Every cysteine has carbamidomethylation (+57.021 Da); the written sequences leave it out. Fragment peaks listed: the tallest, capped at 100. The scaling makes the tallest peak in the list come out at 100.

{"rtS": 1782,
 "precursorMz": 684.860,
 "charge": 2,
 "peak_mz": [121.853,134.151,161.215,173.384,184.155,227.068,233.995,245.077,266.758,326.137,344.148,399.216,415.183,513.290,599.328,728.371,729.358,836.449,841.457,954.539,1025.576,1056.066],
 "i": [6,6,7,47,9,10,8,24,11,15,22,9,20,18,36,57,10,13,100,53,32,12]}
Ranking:
1. EDVALLESLHSR (0.99)
Mods: none | Elemental formula: C58H97N17O21 | Bonds covered: 7 of 11 | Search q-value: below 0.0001 | From protein: Peptide chain release factor 2 (prfB, A0A0D8FUY5) | Neutral mass: 1367.705 Da
Fragment assignments:
* 227.07 = b2-H2O
* 245.08 = b2
* 326.14 = b3-H2O
* 344.15 = b3
* 399.22 = y3
* 415.18 = b4
* 513.29 = y9++
* 599.33 = y5
* 728.37 = y6
* 841.46 = y7
* 954.54 = y8
* 1025.58 = y9

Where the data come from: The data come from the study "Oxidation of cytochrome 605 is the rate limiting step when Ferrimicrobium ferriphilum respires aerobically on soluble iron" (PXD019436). Sampled organism(s): Ferrimicrobium acidiphilum DSM 19497. The sample: strain: DSM 19497; material: cells. Protein digestion was performed with trypsin. Instrument: Orbitrap Fusion, HCD.